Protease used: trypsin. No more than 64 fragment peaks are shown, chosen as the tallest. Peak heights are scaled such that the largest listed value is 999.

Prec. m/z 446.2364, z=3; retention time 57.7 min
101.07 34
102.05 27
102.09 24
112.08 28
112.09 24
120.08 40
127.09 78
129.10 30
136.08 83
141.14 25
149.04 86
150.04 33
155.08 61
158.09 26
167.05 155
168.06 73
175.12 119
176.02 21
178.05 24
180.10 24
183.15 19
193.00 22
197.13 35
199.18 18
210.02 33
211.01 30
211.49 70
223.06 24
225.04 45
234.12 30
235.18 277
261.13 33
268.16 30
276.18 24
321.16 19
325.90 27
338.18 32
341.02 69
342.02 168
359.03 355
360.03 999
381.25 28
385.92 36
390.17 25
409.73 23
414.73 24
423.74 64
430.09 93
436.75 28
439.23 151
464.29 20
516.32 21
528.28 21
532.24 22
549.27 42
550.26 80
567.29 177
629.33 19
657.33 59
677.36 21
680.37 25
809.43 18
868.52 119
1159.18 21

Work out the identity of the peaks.
175.12 = y1+ +R, 338.18 = y2+ +Y, 439.23 = y3+ +T, 567.29 = y4+ +Q, 680.37 = y5+ +L, 155.08 = b2+ +GP, 268.16 = b3+ +I, 381.25 = b4+ +L, 528.28 = b5+ +M[Oxidation], 657.33 = b6+ +E, 158.09 = y1-NH3+, 321.16 = y2-NH3+, 549.27 = y4-H2O+, 550.26 = y4-NH3+, 464.29 = b5-CH4SO+, 127.09 = a2+, 629.33 = a6+, 390.17 = internal-LM[Oxidation]E, 101.07 = imm. Q, 102.05 = imm. E, 112.09 = imm. R-NH3, 136.08 = imm. Y

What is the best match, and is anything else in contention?
GPILM[Oxidation]ELQTYR, probability 99%

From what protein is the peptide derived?
Pyruvate dehydrogenase E1 component subunit alpha, somatic form, mitochondrial (Pdha1, P35486, Mus musculus), residues 278 to 288; it is shared, with other genes numbering 2.